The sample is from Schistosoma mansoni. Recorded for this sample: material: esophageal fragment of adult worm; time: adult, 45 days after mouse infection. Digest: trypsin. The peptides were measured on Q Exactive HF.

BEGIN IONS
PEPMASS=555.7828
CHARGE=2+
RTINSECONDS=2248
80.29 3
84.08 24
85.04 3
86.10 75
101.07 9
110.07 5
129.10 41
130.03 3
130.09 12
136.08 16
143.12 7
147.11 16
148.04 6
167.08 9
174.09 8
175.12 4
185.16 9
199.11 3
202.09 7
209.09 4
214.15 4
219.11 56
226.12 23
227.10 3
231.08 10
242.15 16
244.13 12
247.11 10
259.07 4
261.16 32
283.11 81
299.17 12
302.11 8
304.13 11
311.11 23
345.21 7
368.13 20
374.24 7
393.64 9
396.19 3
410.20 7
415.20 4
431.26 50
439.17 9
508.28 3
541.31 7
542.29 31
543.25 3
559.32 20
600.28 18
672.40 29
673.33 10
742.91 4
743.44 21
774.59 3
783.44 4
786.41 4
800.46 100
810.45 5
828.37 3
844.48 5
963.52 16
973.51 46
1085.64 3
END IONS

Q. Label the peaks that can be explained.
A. [(147.11, "y1 +K"), (261.16, "y2 +N"), (374.24, "y3 +L"), (431.26, "y4 +G"), (559.32, "y5 +Q"), (672.40, "y6 +L"), (743.44, "y7 +A"), (800.46, "y8 +G"), (963.52, "y9 +Y"), (311.11, "b2 +M[Oxidation]Y"), (368.13, "b3 +G"), (439.17, "b4 +A"), (129.10, "y1-H2O"), (130.09, "y1-NH3"), (244.13, "y2-NH3"), (542.29, "y5-NH3"), (247.11, "b2-CH4SO"), (304.13, "b3-CH4SO"), (673.33, "b7-CH4SO"), (786.41, "b8-CH4SO"), (283.11, "a2"), (214.15, "LQ-CO internal"), (242.15, "LQ internal"), (299.17, "LQG internal"), (84.08, "imm. K-NH3"), (86.10, "imm. L/I"), (101.07, "imm. Q"), (136.08, "imm. Y")]

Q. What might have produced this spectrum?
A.
1. M[Oxidation]YGALQGLNK (prob. 99%)

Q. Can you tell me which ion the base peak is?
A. The signal at m/z 800.46 is annotated y8: the last 8 residues (GALQGLNK), charge 1+.